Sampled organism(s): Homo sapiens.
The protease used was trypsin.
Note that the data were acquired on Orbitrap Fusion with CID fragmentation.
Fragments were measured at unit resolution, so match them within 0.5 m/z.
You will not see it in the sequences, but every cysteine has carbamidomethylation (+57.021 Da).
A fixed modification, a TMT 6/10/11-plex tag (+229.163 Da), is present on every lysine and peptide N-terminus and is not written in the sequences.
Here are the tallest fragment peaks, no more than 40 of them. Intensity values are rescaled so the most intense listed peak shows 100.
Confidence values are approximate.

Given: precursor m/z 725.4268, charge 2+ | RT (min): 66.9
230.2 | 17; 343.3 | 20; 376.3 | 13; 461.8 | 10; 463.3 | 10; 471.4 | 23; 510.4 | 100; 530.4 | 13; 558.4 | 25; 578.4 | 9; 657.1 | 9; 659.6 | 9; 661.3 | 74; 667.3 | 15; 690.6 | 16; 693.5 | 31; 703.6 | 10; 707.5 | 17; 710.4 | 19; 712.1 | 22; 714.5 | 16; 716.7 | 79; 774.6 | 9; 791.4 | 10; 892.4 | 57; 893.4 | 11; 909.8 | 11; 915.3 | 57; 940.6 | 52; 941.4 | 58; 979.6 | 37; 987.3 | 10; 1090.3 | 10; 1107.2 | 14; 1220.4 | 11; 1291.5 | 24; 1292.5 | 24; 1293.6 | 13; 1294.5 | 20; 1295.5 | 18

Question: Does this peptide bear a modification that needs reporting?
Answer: The answer is no.

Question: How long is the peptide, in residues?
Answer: Number of residues: 9.

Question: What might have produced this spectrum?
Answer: LQSPQGFSK (prob. 0.99)

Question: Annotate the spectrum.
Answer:
prec-H2O^2	716.7
y6	892.4
y7	979.6
b3	558.4
b2	471.4
b1	343.3
y4	667.3
y1	376.3
a3	530.4
y6 13C	893.4
y2	463.3

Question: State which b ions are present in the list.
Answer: b1, b2 and b3.

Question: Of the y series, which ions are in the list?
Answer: y1, y2, y4, y6 and y7.